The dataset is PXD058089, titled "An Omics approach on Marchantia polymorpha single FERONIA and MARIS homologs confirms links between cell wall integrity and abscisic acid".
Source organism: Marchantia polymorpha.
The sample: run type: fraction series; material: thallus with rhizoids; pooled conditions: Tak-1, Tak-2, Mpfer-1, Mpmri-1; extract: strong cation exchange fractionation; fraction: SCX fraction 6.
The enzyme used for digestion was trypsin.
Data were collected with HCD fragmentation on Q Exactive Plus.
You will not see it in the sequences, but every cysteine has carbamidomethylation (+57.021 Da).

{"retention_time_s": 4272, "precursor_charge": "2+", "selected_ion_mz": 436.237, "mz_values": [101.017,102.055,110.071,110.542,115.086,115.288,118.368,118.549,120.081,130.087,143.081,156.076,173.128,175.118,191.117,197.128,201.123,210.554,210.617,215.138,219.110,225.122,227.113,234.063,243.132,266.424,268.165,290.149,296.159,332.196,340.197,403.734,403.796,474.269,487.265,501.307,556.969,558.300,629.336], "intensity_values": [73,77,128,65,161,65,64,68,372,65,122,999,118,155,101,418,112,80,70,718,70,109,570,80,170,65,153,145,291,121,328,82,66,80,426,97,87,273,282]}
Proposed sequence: ELAAFLAH
Certainty: 0.50
Other contenders: EIAAFLAH (confidence 0.50)
Observed mass: 870.459 Da
Fragment annotation (best match): 102.055 = a1 | 110.071 = imm H | 115.086 = int AA-CO | 120.081 = imm F | 143.081 = int AA | 156.076 = y1 | 215.138 = a2 | 225.122 = b2-H2O | 227.113 = y2 | 243.132 = b2 | 290.149 = int AAF | 296.159 = b3-H2O | 332.196 = int AFL | 340.197 = y3 | 487.265 = y4 | 558.300 = y5 | 629.336 = y6